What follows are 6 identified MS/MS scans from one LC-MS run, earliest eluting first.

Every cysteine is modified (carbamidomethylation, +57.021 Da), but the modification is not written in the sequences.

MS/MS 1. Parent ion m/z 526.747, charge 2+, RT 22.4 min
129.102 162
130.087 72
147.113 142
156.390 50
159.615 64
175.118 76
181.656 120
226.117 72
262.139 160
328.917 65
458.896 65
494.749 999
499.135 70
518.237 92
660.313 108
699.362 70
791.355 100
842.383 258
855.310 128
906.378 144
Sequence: RAM[+15.9949]EVGMDK (very likely, 85%); another sequence or form (long shot, 15%)
PTMs: oxidation on M3
Intensity explained: 74%
Protein match: Chaperonin GroEL 1 (groEL1, P9WPE9)
Precursor neutral mass: 1051.479 Da
Order not shown by the fragments: R1-G6
Labelled peaks:
- y1-H2O, 129.102
- y1-NH3, 130.087
- y1, 147.113
- y2, 262.139
- p-CH4SO^2+, 494.749
- p-NH3^2+, 518.237
- b6, 660.313
- b7, 791.355
- b8-CH4SO, 842.383
- b8, 906.378

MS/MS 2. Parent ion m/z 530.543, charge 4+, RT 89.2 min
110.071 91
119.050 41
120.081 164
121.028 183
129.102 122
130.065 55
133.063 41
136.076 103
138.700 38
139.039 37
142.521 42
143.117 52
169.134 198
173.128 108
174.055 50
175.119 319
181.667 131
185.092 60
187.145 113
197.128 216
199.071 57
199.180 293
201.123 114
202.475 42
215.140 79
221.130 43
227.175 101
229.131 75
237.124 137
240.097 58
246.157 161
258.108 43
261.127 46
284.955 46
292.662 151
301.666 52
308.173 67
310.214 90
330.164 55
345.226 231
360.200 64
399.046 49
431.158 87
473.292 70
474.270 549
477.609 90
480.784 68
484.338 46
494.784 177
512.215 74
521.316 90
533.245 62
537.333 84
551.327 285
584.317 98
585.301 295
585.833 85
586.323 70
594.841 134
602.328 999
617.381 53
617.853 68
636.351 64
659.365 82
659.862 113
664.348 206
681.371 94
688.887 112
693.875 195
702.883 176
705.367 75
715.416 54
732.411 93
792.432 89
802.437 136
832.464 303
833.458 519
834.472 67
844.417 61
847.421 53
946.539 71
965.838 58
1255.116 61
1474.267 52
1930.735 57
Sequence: HGIENLKPVISESLQEVAR (near certain, 99%)
PTMs: none
Intensity explained: 61%
Protein match: Carboxylic acid reductase (car, Q50631)
Precursor neutral mass: 2118.143 Da
Order not shown by the fragments: H1-I3, E4-L6, P8-V9
Labelled peaks:
- imm(H), 110.071
- PV-CO internal, 169.134
- IS-CO internal, 173.128
- y1, 175.119
- PV internal, 197.128
- IS internal, 201.123
- y2-NH3, 229.131
- QE-H2O internal, 240.097
- y2, 246.157
- QE internal, 258.108
- y5-H2O^2+, 292.662
- y5^2+, 301.666
- b3, 308.173
- PVI internal, 310.214
- y3, 345.226
- y4, 474.270
- b9^2+, 494.784
- b5-H2O, 533.245
- b10^2+, 551.327
- y5-H2O, 584.317
- y5-NH3, 585.301
- b11-H2O^2+, 585.833
- b11-NH3^2+, 586.323
- b11^2+, 594.841
- y5, 602.328
- a6, 636.351
- b12^2+, 659.365
- b12^2+ isotope, 659.862
- b6, 664.348
- b13-H2O^2+, 693.875
- b13^2+, 702.883
- y6, 715.416
- b7, 792.432
- y7, 802.437
- y15-NH3^2+, 833.458

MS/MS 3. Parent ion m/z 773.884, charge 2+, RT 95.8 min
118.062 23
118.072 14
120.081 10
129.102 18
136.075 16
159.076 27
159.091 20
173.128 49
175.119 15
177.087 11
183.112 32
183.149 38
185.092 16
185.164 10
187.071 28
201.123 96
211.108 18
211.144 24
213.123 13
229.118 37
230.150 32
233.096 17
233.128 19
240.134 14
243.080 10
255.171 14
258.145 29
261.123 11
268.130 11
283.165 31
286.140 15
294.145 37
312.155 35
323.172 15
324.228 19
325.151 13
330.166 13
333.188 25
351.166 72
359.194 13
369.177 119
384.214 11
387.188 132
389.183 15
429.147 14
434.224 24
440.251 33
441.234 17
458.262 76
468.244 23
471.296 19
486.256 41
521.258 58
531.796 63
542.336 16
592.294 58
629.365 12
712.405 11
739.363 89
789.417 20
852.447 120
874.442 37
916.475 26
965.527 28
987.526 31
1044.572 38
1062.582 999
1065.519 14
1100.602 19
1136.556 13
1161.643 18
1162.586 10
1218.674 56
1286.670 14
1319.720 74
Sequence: EMGELLNENAIWK (very likely, 90%)
PTMs: none
Intensity explained: 6%
Protein match: NADH-quinone oxidoreductase subunit D (nuoD, P9WJH5)
Precursor neutral mass: 1545.753 Da
Order not shown by the fragments: E1-M2, G3-E4, N7-I11, W12-K13
Labelled peaks:
- y1-H2O, 129.102
- imm(W), 159.091
- a2, 233.096
- b2-H2O, 243.080
- y2, 333.188
- b4-H2O, 429.147
- y7, 874.442
- y8, 987.526
- y9, 1100.602
- y11, 1286.670
Apparently also in the isolation window: EVTGVPILFASTGEK (2+, m/z 774.42): b2 229.118, b3 330.166, b4 387.188, y4 434.224, b5 486.256, y5 521.258, y6 592.294, y7 739.363, y8 852.447, y9 965.527, y10 1062.582, y11 1161.643, y12 1218.674, y13 1319.720

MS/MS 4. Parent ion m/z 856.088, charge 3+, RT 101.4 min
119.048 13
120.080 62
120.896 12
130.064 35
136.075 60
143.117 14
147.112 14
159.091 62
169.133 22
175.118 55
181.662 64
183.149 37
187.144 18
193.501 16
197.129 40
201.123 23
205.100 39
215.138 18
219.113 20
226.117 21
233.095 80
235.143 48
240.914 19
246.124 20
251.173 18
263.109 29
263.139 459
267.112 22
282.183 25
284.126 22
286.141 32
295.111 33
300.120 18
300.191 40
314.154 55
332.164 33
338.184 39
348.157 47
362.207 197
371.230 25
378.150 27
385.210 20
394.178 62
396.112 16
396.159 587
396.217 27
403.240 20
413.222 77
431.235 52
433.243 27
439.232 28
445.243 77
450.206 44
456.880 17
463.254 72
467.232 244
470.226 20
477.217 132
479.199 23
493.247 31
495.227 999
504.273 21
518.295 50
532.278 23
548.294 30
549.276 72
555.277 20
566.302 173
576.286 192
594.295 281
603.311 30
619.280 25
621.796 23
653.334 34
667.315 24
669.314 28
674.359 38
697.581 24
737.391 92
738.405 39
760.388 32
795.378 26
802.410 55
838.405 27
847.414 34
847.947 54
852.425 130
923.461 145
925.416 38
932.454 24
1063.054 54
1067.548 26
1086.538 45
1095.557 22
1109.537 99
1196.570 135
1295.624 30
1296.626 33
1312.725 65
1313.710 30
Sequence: FAEIAAAQPDSVAVSWADGQLTYR (near certain, 99%)
PTMs: none
Intensity explained: 18%
Protein match: Peptide synthetase MbtF (Peptide synthase) (mbtF, O05819)
Precursor neutral mass: 2565.242 Da
Order not shown by the fragments: F1-A2, I4-A5, P9-A13, G19-L21
Labelled peaks:
- imm(F), 120.080
- imm(Y), 136.075
- imm(W), 159.091
- y1, 175.118
- b2, 219.113
- y2, 338.184
- b3, 348.157
- y3, 439.232
- b5, 532.278
- y9^2+, 555.277
- b6, 603.311
- b7, 674.359
- y6, 737.391
- b8, 802.410
- y7, 852.425
- y8, 923.461
- y9, 1109.537
- y10, 1196.570
- y11, 1295.624
- y11 isotope, 1296.626

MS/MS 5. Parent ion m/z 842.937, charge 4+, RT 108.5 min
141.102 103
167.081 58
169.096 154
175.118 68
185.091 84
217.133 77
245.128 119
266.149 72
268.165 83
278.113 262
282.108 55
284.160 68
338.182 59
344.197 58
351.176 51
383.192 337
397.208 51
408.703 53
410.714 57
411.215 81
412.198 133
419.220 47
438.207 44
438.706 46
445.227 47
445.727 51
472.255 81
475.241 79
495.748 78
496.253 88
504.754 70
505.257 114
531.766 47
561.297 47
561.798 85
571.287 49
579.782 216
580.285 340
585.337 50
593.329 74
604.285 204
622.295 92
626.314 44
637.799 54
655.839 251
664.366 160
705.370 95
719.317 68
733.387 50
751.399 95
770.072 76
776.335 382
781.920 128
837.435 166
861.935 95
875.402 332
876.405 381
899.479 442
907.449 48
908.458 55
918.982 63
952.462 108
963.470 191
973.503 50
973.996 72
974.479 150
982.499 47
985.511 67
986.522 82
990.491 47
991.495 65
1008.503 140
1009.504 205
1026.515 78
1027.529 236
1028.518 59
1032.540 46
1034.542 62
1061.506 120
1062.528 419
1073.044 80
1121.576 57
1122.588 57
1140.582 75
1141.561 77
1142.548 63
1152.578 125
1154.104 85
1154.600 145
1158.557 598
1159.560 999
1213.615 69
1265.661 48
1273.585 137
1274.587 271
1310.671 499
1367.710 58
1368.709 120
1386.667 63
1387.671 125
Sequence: AAAHPSSPPFVPFVQLCPSLLSIDGPQHTAAR (very likely, 90%)
PTMs: only the fixed ones
Intensity explained: 19%
Protein match: Putative cytochrome P450 141 (cyp141, P9WPL7)
Precursor neutral mass: 3367.719 Da
Order not shown by the fragments: A1-H4, P5-S7, P12-V14, Q15-L16, S19-L20, S22-I23, G25-A31
Labelled peaks:
- y1, 175.118
- b4, 351.176
- b9^2+, 408.703
- y8-NH3^2+, 410.714
- y8^2+, 419.220
- b11^2+, 531.766
- b12-H2O^2+, 571.287
- b7-H2O, 604.285
- b7, 622.295
- y14^2+, 733.387
- y15^2+, 781.920
- y8, 837.435
- y16^2+, 861.935
- y9, 952.462
- b10, 963.470
- y18-H2O^2+, 973.503
- y18-NH3^2+, 973.996
- y18^2+, 982.499
- a11, 1034.542
- b11, 1062.528
- y11, 1152.578
- y21^2+, 1154.104
- y21^2+ isotope, 1154.600
- y12, 1265.661

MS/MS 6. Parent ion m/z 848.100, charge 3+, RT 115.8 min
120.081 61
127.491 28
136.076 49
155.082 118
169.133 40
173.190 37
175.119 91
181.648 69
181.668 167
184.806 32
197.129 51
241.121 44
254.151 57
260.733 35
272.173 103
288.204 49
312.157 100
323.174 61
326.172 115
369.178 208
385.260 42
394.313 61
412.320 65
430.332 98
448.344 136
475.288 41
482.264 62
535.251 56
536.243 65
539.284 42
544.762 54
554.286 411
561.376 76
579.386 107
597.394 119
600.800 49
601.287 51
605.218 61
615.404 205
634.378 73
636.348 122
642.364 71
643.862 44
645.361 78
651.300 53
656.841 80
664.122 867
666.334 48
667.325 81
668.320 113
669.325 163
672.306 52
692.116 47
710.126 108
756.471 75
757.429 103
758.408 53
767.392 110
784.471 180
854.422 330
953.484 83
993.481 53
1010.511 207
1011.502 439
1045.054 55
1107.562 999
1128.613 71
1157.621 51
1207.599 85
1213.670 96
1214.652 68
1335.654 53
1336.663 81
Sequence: AGLFLAM[+15.9949]QYPVEVPGVSMSNFLR (near certain, 99%)
PTMs: oxidation on M7
Intensity explained: 38%
Protein match: Probable conserved ATP-binding protein ABC transporter (Rv1463, O53154)
Precursor neutral mass: 2541.278 Da
Order not shown by the fragments: A1-Y9, P10-E12, S19-F21
Labelled peaks:
- imm(F), 120.081
- imm(Y), 136.076
- y1, 175.119
- VPG internal, 254.151
- y2, 288.204
- PVE internal, 326.172
- y10^2+, 554.286
- y5, 636.348
- y6, 767.392
- y7, 854.422
- y8, 953.484
- b9-H2O, 993.481
- y9, 1010.511
- b9, 1011.502
- y10, 1107.562
- b12, 1336.663

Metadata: Source species: Mycobacterium tuberculosis H37Rv. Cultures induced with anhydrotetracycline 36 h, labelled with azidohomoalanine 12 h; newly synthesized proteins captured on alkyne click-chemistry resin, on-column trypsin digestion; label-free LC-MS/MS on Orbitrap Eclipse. The sample was digested using trypsin. Acquired on Orbitrap Eclipse.